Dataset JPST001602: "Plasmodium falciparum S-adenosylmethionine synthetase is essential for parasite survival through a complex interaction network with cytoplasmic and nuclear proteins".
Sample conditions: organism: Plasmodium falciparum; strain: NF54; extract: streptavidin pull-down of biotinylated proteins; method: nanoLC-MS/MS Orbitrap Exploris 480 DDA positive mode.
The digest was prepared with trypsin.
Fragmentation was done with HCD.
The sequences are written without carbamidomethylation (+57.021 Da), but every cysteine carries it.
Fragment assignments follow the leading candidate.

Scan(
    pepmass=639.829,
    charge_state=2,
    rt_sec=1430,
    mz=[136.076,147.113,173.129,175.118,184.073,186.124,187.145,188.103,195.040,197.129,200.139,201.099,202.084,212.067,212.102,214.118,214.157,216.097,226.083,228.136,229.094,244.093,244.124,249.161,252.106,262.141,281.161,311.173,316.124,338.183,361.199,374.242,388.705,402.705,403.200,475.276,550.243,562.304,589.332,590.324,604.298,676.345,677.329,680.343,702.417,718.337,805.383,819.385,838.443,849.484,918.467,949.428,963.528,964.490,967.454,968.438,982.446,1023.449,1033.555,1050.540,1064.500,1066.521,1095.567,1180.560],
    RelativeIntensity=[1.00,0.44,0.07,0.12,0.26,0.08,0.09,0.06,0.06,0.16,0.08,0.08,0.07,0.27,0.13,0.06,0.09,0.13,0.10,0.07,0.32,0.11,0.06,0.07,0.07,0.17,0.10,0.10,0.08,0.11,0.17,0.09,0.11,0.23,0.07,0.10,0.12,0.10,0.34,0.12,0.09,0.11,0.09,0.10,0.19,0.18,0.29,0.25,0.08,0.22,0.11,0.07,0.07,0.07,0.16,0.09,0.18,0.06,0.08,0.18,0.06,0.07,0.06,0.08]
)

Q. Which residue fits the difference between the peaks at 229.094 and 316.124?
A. The spacing comes out at 87.030. That corresponds to serine (S), residue mass 87.032.

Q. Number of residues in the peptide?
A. The peptide has 11 residues.

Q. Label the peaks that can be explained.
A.
y1	147.113
y3	374.242
y5	589.332
y6	702.417
y7	849.484
y8	963.528
b2	229.094
b3	316.124
b2-NH3	212.067
a2	201.099

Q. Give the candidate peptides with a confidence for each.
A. NNSNFINTNIK, very strong

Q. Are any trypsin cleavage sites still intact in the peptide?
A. None present.